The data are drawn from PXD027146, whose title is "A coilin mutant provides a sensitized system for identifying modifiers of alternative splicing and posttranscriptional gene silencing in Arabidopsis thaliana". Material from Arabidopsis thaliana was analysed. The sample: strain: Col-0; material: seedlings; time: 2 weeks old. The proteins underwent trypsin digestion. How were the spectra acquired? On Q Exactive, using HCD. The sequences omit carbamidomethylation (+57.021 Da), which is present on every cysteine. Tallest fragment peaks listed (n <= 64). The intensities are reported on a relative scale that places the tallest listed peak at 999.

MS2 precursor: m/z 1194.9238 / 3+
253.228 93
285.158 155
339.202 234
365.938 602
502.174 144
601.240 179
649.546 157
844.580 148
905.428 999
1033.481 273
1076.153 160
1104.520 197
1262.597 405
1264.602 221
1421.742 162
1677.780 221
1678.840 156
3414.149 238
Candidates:
1. NGIPLQICSTILNM[+15.9949]FDGFLGLGTAQPCCSLIR (prob. 0.60)
2. anything else (prob. 0.40)
Neutral mass: 3581.750 Da
Peak labels:
253.228 93 n/a
285.158 155 b3
339.202 234 internal PLQ
365.938 602 n/a
502.174 144 n/a
601.240 179 n/a
649.546 157 n/a
844.580 148 n/a
905.428 999 y7
1033.481 273 y8
1076.153 160 n/a
1104.520 197 y9
1262.597 405 y11
1264.602 221 n/a
1421.742 162 n/a
1677.780 221 n/a
1678.840 156 n/a
3414.149 238 n/a